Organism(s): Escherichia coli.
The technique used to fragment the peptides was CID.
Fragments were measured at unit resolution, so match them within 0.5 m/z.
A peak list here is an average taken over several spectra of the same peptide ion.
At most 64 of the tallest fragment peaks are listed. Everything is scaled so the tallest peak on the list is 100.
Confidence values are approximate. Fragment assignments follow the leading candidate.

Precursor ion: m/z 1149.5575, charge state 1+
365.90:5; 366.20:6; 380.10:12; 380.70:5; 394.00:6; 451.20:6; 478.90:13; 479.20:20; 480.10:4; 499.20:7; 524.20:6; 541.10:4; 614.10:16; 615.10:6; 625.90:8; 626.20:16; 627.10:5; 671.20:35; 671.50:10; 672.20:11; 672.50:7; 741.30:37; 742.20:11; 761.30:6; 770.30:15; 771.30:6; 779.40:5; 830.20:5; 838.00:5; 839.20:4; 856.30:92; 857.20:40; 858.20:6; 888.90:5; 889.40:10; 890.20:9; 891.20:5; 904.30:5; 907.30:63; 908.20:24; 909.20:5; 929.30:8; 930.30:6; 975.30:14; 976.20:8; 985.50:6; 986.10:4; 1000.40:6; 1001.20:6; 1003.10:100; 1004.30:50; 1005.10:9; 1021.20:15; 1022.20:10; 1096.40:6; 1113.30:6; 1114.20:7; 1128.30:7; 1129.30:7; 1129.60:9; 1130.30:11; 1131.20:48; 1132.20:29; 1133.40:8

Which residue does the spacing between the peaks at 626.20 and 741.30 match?
They sit 115.10 apart, and that matches aspartate (D) (residue mass 115.03).

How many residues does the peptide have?
The peptide has 9 residues.

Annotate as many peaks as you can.
671.20 y5, 770.30 y6, 907.30 y7, 380.10 b3, 479.20 b4, 626.20 b5, 741.30 b6, 856.30 b7, 889.40 y7-H2O, 975.30 a8, 480.10 b4 isotope, 627.10 b5 isotope, 742.20 b6 isotope, 771.30 y6 isotope, 857.20 b7 isotope, 908.20 y7 isotope

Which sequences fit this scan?
IEHVFDDFK, high, 99%